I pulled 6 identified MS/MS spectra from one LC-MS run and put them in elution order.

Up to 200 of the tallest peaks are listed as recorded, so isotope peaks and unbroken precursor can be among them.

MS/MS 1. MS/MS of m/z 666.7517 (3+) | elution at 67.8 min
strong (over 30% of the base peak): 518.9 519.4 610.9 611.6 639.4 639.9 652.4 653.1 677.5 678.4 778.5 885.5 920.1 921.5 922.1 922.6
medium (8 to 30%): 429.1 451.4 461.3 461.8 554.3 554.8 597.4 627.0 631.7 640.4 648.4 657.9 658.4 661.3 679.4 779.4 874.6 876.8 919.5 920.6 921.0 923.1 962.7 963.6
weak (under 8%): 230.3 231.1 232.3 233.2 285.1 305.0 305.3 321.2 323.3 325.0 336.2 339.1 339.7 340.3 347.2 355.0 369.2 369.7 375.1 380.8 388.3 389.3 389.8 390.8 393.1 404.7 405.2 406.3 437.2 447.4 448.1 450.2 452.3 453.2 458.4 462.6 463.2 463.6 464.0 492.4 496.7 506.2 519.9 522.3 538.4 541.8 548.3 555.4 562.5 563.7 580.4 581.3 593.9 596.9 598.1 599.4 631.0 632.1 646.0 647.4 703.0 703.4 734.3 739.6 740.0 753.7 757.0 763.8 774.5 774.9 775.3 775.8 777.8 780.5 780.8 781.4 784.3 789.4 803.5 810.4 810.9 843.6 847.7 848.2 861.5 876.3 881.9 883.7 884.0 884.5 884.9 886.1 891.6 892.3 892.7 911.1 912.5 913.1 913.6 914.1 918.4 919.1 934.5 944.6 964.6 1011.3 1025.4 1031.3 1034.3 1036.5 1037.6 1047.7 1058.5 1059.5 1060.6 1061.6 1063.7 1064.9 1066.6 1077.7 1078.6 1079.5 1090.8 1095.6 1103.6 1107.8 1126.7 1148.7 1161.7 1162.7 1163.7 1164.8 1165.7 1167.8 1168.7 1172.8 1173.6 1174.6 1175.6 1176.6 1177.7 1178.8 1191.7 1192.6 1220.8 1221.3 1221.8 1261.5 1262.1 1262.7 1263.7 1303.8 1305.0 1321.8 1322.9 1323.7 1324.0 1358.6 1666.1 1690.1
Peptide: [+304.2071]-K[+304.2071]ALDALTPEK[+304.2071]
P(correct): 99%
Protein match: Neopullulanase / Maltodextrin glucosidase (KY5_2221c, A0A291Q692)
Protein positions: 526-535
Labelled peaks: 389.8 is y(4)²⁺, 451.4 is y(1), 452.3 is y(1) 13C, 461.3 is b(3)²⁺, 518.9 is b(4)²⁺, 554.3 is b(5)²⁺, 562.5 is y(2)-H2O, 580.4 is y(2), 610.9 is b(6)²⁺, 631.7 is y(9)²⁺, 652.4 is b(7)-H2O²⁺, 677.5 is y(3), 678.4 is y(3) 13C, 778.5 is y(4), 779.4 is y(4) 13C, 874.6 is y(5)-NH3, 891.6 is y(5), 944.6 is y(6)-H2O, 962.7 is y(6), 1077.7 is y(7), 1220.8 is b(6), 1321.8 is b(7), 1322.9 is b(7) 13C

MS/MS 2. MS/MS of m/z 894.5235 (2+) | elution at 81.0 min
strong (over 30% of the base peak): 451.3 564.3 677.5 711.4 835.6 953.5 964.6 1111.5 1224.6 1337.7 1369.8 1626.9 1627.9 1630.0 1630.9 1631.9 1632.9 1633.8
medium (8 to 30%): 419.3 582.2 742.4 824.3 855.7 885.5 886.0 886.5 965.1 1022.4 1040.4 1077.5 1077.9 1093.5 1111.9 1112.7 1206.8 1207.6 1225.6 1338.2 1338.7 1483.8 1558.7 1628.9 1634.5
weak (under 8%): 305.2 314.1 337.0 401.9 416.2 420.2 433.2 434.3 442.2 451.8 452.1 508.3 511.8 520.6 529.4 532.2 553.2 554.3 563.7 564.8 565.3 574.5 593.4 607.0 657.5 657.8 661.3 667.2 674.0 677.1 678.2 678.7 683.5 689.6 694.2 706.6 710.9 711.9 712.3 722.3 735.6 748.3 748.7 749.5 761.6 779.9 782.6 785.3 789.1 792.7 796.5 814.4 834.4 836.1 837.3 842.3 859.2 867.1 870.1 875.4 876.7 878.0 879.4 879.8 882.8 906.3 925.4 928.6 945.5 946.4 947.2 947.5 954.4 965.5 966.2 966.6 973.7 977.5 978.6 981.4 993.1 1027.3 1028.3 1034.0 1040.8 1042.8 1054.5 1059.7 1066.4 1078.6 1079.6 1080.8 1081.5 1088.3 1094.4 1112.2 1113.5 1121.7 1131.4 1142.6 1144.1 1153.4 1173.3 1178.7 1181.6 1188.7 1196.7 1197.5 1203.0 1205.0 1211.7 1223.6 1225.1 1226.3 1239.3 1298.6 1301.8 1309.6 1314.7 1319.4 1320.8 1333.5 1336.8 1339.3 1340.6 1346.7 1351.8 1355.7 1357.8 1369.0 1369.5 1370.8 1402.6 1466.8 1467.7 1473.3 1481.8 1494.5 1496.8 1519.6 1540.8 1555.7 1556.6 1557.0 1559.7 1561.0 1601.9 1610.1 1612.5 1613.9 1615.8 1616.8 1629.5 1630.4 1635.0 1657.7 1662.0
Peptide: [+304.2071]-NYELESALLK[+304.2071]
P(correct): 99%
Protein match: UTP--glucose-1-phosphate uridylyltransferase (KY5_3383c, A0A291Q9L7)
Protein positions: 78-87
Labelled peaks: 419.3 is b(1), 420.2 is b(1) 13C, 434.3 is y(1)-NH3, 451.3 is y(1), 554.3 is a(2), 564.3 is y(2), 582.2 is b(2), 677.5 is y(3), 694.2 is b(3)-NH3, 711.4 is b(3), 796.5 is a(4), 824.3 is b(4), 835.6 is y(5), 885.5 is precursor-H2O²⁺, 953.5 is b(5), 954.4 is b(5) 13C, 964.6 is y(6), 1022.4 is b(6)-H2O, 1040.4 is b(6), 1059.7 is y(7)-H2O, 1077.5 is y(7), 1093.5 is b(7)-H2O, 1094.4 is b(7)-H2O 13C, 1111.5 is b(7), 1188.7 is y(8)-H2O, 1206.8 is y(8), 1224.6 is b(8), 1337.7 is b(9), 1369.8 is y(9), 1370.8 is y(9) 13C

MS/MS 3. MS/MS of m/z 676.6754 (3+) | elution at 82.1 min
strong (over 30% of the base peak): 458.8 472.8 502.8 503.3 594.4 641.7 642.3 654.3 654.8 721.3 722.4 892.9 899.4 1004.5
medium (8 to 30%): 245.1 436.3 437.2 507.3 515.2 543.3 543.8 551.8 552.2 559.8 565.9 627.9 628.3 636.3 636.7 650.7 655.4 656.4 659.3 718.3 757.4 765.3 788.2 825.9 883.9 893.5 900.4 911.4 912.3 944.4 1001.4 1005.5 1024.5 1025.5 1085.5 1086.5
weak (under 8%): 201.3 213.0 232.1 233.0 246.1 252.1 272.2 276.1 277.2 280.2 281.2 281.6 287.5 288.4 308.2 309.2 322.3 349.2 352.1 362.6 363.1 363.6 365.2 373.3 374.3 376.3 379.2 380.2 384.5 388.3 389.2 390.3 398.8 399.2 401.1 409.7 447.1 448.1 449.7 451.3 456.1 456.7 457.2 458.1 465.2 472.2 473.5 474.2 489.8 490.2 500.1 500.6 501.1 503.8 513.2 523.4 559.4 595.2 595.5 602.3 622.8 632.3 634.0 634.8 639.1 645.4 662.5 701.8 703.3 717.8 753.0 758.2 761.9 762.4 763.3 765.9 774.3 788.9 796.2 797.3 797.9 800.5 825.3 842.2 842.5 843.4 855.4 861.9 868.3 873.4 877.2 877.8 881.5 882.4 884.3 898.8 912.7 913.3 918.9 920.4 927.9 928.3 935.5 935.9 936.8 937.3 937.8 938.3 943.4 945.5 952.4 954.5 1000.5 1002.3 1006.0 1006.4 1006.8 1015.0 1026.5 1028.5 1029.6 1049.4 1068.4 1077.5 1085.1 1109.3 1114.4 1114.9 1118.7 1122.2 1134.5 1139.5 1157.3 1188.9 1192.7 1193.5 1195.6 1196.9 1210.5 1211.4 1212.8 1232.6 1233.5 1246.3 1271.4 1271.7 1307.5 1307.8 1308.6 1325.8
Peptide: [+304.2071]-GETEPPLGWYSAGFGR
P(correct): 90%
Protein match: Uncharacterized protein (KY5_0160c, A0A291Q100)
Protein positions: 611-626
Labelled peaks: 232.1 is y(2), 436.3 is y(4), 472.2 is y(8)²⁺, 507.3 is y(5), 543.3 is b(8)²⁺, 594.4 is y(6), 636.7 is b(9)²⁺, 654.8 is y(12)²⁺, 721.3 is b(4), 722.4 is b(4) 13C, 757.4 is y(7), 758.2 is y(7) 13C, 899.4 is b(14)²⁺, 943.4 is y(8), 1000.5 is y(9), 1028.5 is b(7), 1029.6 is b(7) 13C, 1085.5 is b(8), 1086.5 is b(8) 13C

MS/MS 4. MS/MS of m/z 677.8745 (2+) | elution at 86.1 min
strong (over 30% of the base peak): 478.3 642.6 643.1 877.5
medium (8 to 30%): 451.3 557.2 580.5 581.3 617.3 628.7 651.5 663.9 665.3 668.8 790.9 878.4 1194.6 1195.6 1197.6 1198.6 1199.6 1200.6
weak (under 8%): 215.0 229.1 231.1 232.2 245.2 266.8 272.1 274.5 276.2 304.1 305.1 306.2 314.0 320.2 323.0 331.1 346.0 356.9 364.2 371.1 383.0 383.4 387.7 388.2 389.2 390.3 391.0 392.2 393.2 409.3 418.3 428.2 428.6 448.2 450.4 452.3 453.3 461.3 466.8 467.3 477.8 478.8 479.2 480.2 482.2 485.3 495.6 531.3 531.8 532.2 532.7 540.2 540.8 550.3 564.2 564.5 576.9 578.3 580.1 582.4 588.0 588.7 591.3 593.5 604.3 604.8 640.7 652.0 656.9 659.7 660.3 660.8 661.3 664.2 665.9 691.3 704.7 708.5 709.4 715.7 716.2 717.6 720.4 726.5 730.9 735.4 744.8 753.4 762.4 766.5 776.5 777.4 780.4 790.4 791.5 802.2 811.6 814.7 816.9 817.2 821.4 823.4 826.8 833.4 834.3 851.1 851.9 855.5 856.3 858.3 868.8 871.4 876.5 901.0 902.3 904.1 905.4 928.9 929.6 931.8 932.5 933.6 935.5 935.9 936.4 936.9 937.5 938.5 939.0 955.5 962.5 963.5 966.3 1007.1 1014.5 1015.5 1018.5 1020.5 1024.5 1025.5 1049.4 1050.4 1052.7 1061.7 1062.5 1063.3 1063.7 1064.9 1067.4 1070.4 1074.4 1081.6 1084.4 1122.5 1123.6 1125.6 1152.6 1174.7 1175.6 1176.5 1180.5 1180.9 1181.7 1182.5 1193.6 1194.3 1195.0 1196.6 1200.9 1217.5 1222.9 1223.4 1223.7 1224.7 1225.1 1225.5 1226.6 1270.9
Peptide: [+304.2071]-SWIADFGVR
P(correct): 99%
Protein match: NADH-ubiquinone oxidoreductase chain M (KY5_4719, A0A291QE09)
Protein positions: 67-75
Labelled peaks: 392.2 is b(1), 461.3 is y(4)-NH3, 478.3 is y(4), 550.3 is a(2), 578.3 is b(2), 668.8 is precursor-H2O²⁺, 691.3 is b(3), 762.4 is b(4), 777.4 is y(7), 877.5 is b(5), 878.4 is b(5) 13C, 963.5 is y(8), 1024.5 is b(6), 1025.5 is b(6) 13C, 1081.6 is b(7), 1180.5 is b(8)

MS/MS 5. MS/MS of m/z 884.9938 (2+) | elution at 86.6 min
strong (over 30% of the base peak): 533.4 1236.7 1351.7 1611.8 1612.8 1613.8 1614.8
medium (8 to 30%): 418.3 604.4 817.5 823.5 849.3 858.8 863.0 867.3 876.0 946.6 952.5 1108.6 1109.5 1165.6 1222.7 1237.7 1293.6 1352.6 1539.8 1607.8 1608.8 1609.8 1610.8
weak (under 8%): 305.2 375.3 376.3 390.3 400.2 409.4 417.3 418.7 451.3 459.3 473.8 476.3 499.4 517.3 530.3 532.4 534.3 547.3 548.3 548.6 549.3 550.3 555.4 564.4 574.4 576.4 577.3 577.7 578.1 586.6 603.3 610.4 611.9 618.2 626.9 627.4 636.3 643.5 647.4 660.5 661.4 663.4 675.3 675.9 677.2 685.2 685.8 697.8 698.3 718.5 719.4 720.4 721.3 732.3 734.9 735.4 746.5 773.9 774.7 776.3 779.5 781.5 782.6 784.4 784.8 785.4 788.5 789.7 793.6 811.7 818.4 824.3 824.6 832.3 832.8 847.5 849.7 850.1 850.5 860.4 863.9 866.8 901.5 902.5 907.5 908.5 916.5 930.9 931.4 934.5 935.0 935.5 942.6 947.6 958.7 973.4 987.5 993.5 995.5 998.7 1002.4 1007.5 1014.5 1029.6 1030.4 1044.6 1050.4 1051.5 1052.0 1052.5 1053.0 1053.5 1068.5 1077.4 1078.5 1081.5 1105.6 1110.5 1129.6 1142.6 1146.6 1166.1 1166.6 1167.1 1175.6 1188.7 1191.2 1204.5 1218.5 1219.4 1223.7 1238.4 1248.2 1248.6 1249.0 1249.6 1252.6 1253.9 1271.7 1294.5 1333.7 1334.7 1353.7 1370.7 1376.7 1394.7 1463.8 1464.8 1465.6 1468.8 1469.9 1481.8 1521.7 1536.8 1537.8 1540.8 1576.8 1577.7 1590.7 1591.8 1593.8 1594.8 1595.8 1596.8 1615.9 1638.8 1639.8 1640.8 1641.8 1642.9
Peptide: [+304.2071]-IDAGGVEYLATSLR
P(correct): 99%
Protein match: 5'-nucleotidase (KY5_3801c, A0A291QAT5)
Protein positions: 90-103
Labelled peaks: 390.3 is a(1), 418.3 is b(1), 476.3 is y(4), 533.4 is b(2), 534.3 is b(2) 13C, 547.3 is y(5), 548.3 is y(5) 13C, 604.4 is b(3), 660.5 is y(6), 661.4 is b(4), 718.5 is b(5), 719.4 is b(5) 13C, 817.5 is b(6), 818.4 is b(6) 13C, 823.5 is y(7), 876.0 is precursor-H2O²⁺, 946.6 is b(7), 947.6 is b(7) 13C, 952.5 is y(8), 1051.5 is y(9), 1108.6 is y(10), 1109.5 is b(8), 1110.5 is b(8) 13C, 1165.6 is y(11), 1222.7 is b(9), 1223.7 is b(9) 13C, 1236.7 is y(12), 1237.7 is y(12) 13C, 1293.6 is b(10), 1294.5 is b(10) 13C, 1351.7 is y(13), 1352.6 is y(13) 13C, 1394.7 is b(11), 1463.8 is b(12)-H2O, 1481.8 is b(12), 1594.8 is b(13), 1595.8 is b(13) 13C

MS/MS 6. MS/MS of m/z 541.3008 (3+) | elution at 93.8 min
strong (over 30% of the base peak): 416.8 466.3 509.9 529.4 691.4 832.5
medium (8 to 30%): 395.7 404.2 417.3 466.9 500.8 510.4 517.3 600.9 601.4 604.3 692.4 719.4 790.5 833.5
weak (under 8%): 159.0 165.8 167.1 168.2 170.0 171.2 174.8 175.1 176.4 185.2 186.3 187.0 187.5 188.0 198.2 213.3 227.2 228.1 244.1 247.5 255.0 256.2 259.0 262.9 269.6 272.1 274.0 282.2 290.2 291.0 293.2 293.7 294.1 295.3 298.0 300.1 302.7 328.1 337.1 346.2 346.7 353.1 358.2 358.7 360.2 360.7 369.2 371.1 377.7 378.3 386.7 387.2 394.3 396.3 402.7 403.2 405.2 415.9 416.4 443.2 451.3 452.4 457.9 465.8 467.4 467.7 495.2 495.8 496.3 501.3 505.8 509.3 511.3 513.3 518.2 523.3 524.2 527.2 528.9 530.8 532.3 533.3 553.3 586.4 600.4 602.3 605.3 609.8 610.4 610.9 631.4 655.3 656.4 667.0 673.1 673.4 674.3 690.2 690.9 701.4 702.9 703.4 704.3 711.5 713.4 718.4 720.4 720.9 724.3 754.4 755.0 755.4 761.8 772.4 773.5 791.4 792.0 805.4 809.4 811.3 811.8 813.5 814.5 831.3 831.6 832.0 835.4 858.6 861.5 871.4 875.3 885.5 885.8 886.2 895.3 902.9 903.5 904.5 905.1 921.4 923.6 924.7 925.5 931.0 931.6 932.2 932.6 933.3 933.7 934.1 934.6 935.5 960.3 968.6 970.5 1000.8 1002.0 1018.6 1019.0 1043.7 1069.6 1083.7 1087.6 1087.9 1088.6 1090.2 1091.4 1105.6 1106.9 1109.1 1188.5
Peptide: [+304.2071]-VEWLVSSLNDR
P(correct): 99%
Protein match: N-acetyltransferase domain-containing protein (KY5_5662, A0A291QFW7)
Protein positions: 129-139
Labelled peaks: 346.2 is y(6)²⁺, 386.7 is y(7)-H2O²⁺, 395.7 is y(7)²⁺, 404.2 is y(3), 405.2 is y(3) 13C, 416.8 is b(4)²⁺, 452.4 is y(8)²⁺, 466.3 is b(5)²⁺, 500.8 is b(6)-H2O²⁺, 509.9 is b(6)²⁺, 517.3 is y(4), 518.2 is y(4) 13C, 600.9 is b(8)-H2O²⁺ or y(10)-H2O²⁺, 604.3 is y(5), 605.3 is y(5) 13C, 673.4 is y(6)-H2O, 691.4 is y(6), 692.4 is y(6) 13C, 719.4 is b(3), 720.4 is b(3) 13C, 790.5 is y(7), 791.4 is y(7) 13C, 832.5 is b(4), 833.5 is b(4) 13C, 931.6 is b(5)

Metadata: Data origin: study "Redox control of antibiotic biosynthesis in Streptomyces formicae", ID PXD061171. The material is from Streptomyces formicae. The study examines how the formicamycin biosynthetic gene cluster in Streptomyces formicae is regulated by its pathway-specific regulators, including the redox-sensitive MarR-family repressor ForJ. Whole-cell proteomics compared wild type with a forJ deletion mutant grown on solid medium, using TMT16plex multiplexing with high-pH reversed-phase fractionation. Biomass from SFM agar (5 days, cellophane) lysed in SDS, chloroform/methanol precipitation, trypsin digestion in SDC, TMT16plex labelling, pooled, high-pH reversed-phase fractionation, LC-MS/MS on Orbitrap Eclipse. Proteins were subjected to digestion with trypsin. Instrument: Orbitrap Eclipse; fragmentation: CID. Fragment masses are of low resolution, good to about 0.5 m/z.